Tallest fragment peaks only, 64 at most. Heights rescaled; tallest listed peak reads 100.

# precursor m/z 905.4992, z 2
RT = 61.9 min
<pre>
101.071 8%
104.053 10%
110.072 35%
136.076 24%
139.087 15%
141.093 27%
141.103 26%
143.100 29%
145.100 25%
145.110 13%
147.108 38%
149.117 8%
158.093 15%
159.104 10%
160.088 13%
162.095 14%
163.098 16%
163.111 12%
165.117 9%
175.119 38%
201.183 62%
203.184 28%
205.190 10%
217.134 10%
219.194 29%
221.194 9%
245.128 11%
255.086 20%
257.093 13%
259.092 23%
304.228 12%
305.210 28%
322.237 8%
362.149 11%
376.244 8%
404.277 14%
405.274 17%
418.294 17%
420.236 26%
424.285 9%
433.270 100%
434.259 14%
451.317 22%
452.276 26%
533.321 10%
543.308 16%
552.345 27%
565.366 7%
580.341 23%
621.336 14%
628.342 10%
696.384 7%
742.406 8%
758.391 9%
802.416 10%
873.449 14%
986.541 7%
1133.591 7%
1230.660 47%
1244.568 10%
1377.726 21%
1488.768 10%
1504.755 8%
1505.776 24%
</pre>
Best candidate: [iTRAQ8plex]-QFPFLASIQNQGR (firm)
PTMs: an iTRAQ 8-plex tag on the N-terminus
Elemental formula: C75[13C]7H128N23[15N]O22
Precursor error: -0.1 ppm
Explained intensity: 30%
Protein: Azurocidin (AZU1, P20160)
Species: Homo sapiens
Precursor neutral mass: 1808.984 Da
Peak labels:
<pre>
101.071 8% = Imm-Q
104.053 10% = unknown
110.072 35% = unknown
136.076 24% = unknown
139.087 15% = unknown
141.093 27% = unknown
141.103 26% = unknown
143.100 29% = unknown
145.100 25% = unknown
145.110 13% = unknown
147.108 38% = unknown
149.117 8% = unknown
158.093 15% = y1-NH3
159.104 10% = unknown
160.088 13% = unknown
162.095 14% = unknown
163.098 16% = unknown
163.111 12% = unknown
165.117 9% = unknown
175.119 38% = y1
201.183 62% = unknown
203.184 28% = unknown
205.190 10% = unknown
217.134 10% = unknown
219.194 29% = unknown
221.194 9% = unknown
245.128 11% = unknown
255.086 20% = unknown
257.093 13% = unknown
259.092 23% = unknown
304.228 12% = unknown
305.210 28% = whole tag
322.237 8% = unknown
362.149 11% = unknown
376.244 8% = unknown
404.277 14% = unknown
405.274 17% = a1
418.294 17% = unknown
420.236 26% = unknown
424.285 9% = unknown
433.270 100% = b1
434.259 14% = unknown
451.317 22% = unknown
452.276 26% = unknown
533.321 10% = unknown
543.308 16% = unknown
552.345 27% = a2
565.366 7% = unknown
580.341 23% = b2
621.336 14% = unknown
628.342 10% = unknown
696.384 7% = unknown
742.406 8% = unknown
758.391 9% = unknown
802.416 10% = y7
873.449 14% = y8
986.541 7% = y9
1133.591 7% = y10
1230.660 47% = y11
1244.568 10% = unknown
1377.726 21% = y12
1488.768 10% = unknown
1504.755 8% = unknown
1505.776 24% = unknown
</pre>

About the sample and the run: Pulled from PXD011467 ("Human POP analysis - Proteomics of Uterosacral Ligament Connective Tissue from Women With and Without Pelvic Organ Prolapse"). Material from Homo sapiens was analysed. The study looks for proteins that differ in uterosacral ligament connective tissue between women with pelvic organ prolapse and control women. Tissue from four prolapse patients and four controls was labelled with iTRAQ, and the labelled samples were pooled and analysed together; candidates were checked by western blot. The protein sample was treated with trypsin for digestion. What were the spectra measured on? Q Exactive.